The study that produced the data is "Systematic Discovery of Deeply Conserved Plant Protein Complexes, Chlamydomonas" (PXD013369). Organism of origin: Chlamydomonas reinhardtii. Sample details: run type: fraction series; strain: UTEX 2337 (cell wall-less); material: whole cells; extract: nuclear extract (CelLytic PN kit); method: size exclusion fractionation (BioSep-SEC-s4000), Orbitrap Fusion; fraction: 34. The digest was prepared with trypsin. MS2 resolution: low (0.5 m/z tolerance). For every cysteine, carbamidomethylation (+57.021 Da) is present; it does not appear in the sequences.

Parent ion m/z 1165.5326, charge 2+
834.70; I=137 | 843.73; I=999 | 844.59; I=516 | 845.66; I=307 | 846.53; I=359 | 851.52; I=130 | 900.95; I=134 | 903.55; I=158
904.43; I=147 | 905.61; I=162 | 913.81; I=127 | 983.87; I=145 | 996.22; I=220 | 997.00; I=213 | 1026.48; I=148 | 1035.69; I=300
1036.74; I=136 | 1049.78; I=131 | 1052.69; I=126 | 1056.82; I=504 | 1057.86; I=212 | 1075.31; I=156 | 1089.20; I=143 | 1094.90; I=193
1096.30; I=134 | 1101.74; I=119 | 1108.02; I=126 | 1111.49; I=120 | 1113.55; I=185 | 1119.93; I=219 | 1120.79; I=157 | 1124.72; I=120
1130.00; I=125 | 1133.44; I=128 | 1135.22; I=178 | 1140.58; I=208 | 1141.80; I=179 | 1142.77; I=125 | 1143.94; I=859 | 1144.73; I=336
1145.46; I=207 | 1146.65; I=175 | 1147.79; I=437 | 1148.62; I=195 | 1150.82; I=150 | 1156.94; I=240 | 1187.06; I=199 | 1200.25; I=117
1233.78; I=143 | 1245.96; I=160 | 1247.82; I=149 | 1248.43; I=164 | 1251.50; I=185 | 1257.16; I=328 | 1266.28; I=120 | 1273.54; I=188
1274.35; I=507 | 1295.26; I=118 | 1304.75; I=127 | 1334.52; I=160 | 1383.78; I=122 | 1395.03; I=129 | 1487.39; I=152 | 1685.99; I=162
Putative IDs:
  RMCVSTYQAASGAGAAAMEELR [low]
Observed mass: 2329.051 Da
Peak labels:
834.70; I=137 <?> | 843.73; I=999 <?> | 844.59; I=516 <?> | 845.66; I=307 <?> | 846.53; I=359 <?> | 851.52; I=130 <?> | 900.95; I=134 <?> | 903.55; I=158 <?>
904.43; I=147 <?> | 905.61; I=162 <?> | 913.81; I=127 <?> | 983.87; I=145 <?> | 996.22; I=220 <?> | 997.00; I=213 <?> | 1026.48; I=148 <b8> | 1035.69; I=300 <?>
1036.74; I=136 <?> | 1049.78; I=131 <?> | 1052.69; I=126 <?> | 1056.82; I=504 <?> | 1057.86; I=212 <?> | 1075.31; I=156 <?> | 1089.20; I=143 <?> | 1094.90; I=193 <?>
1096.30; I=134 <?> | 1101.74; I=119 <?> | 1108.02; I=126 <?> | 1111.49; I=120 <?> | 1113.55; I=185 <?> | 1119.93; I=219 <?> | 1120.79; I=157 <?> | 1124.72; I=120 <?>
1130.00; I=125 <?> | 1133.44; I=128 <?> | 1135.22; I=178 <?> | 1140.58; I=208 <a10> | 1141.80; I=179 <?> | 1142.77; I=125 <?> | 1143.94; I=859 <?> | 1144.73; I=336 <?>
1145.46; I=207 <?> | 1146.65; I=175 <?> | 1147.79; I=437 <?> | 1148.62; I=195 <?> | 1150.82; I=150 <?> | 1156.94; I=240 <?> | 1187.06; I=199 <?> | 1200.25; I=117 <?>
1233.78; I=143 <y13> | 1245.96; I=160 <?> | 1247.82; I=149 <?> | 1248.43; I=164 <?> | 1251.50; I=185 <?> | 1257.16; I=328 <?> | 1266.28; I=120 <?> | 1273.54; I=188 <?>
1274.35; I=507 <?> | 1295.26; I=118 <?> | 1304.75; I=127 <y14> | 1334.52; I=160 <?> | 1383.78; I=122 <b13> | 1395.03; I=129 <?> | 1487.39; I=152 <?> | 1685.99; I=162 <?>